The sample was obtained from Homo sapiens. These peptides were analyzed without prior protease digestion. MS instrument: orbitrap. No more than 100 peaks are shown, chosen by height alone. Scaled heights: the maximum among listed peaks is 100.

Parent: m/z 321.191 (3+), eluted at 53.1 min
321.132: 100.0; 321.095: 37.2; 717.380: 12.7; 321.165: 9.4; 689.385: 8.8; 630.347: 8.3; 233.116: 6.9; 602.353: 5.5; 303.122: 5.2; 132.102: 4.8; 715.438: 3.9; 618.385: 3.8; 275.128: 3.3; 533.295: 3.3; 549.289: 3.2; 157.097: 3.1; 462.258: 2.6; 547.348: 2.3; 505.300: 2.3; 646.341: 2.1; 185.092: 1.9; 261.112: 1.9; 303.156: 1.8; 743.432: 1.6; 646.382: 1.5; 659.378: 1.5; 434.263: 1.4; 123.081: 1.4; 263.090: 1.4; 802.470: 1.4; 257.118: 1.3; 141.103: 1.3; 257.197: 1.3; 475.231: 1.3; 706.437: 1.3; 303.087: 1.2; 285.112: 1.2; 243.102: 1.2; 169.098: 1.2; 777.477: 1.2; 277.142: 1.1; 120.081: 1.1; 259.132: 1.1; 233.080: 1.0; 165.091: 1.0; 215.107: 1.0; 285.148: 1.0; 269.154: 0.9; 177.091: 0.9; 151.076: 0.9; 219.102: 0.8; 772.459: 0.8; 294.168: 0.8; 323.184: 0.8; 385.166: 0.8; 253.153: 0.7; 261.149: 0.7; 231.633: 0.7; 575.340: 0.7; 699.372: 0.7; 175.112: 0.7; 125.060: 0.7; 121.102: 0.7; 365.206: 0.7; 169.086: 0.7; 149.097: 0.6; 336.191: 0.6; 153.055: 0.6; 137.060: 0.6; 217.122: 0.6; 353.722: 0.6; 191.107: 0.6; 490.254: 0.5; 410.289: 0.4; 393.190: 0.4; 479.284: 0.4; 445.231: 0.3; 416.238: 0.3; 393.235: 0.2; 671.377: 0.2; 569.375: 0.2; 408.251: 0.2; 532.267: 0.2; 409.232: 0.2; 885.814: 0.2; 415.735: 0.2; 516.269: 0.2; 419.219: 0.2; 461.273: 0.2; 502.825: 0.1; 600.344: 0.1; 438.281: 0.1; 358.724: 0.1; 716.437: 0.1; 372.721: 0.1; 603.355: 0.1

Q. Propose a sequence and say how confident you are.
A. SPAHRPALL (0.99)

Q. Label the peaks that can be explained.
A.
m/z 132.102: y1
m/z 157.097: a2
m/z 185.092: b2
m/z 353.722: y6 2+
m/z 365.206: int AHR
m/z 393.190: b4
m/z 415.735: b8 2+
m/z 438.281: int RPAL
m/z 462.258: int PAHR
m/z 532.267: b5-NH3
m/z 549.289: b5
m/z 569.375: y5
m/z 630.347: int PAHRPA
m/z 646.341: b6
m/z 689.385: a7
m/z 699.372: b7-H2O
m/z 706.437: y6
m/z 717.380: b7
m/z 777.477: y7